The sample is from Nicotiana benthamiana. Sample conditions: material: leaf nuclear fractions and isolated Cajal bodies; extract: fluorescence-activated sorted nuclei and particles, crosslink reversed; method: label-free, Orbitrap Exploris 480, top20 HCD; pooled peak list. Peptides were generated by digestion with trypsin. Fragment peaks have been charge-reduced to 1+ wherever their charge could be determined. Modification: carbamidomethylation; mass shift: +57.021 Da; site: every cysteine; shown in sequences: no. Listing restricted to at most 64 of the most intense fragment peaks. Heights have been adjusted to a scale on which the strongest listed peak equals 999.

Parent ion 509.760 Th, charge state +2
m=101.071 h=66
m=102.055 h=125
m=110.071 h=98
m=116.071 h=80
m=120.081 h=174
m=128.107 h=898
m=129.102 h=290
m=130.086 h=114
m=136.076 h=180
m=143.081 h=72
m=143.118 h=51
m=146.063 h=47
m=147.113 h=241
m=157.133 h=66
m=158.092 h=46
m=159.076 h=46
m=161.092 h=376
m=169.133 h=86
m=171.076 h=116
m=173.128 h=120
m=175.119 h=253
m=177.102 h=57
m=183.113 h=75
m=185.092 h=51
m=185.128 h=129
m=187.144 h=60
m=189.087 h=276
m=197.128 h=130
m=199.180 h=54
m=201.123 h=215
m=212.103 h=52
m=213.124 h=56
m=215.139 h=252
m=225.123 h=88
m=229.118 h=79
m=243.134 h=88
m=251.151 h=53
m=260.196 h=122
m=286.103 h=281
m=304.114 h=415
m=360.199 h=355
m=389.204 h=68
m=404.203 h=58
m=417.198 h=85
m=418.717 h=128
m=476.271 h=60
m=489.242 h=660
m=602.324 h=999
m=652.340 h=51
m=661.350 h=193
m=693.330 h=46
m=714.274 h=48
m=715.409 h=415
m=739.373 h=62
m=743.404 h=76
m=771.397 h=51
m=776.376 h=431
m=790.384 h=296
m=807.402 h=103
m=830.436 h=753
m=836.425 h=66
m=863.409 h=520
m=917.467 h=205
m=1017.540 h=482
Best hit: TSDLLEGQR, confident
Formula: C41H71N13O17
Monoisotopic mass: 1017.5091 Da
Cleavages seen: 7 of 8
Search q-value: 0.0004
Neutral mass: 1017.505 Da
Assignments:
  101.071 imm Q
  102.055 imm E
  158.092 y1-NH3
  161.092 a2
  171.076 b2-H2O
  175.119 y1
  189.087 b2
  201.123 internal DL-CO
  215.139 internal LE-CO
  225.123 internal LE-H2O
  229.118 internal DL
  243.134 internal LE
  286.103 b3-H2O
  304.114 b3
  360.199 y3
  389.204 a4
  417.198 b4
  489.242 y4
  602.324 y5
  715.409 y6
  830.436 y7
  917.467 y8